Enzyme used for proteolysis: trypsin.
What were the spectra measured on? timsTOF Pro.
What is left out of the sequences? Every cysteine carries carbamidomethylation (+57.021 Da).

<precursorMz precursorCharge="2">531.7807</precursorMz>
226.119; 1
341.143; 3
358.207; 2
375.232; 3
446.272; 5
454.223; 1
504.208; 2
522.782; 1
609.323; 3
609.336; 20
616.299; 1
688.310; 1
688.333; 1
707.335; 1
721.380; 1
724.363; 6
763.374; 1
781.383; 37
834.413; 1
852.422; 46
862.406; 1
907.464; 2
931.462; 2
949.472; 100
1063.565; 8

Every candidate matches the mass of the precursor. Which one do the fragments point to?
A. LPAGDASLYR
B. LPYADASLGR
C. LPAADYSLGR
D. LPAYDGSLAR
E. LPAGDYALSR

The peptide is LPAGDYALSR (E). Matches among the b and y ions: 6 for A, 2 for B, 3 for C, 4 for D and 8 for E.

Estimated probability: 99%
Explained peaks: [(226.12, "PAG internal"), (341.14, "PAGD internal"), (358.21, "y3-NH3"), (375.23, "y3"), (446.27, "y4"), (504.21, "PAGDY internal"), (522.78, "p-H2O 2+"), (609.34, "y5"), (688.33, "b7"), (707.34, "y6-NH3"), (724.36, "y6"), (763.37, "y7-H2O"), (781.38, "y7"), (834.41, "y8-H2O"), (852.42, "y8"), (931.46, "y9-H2O"), (949.47, "y9")]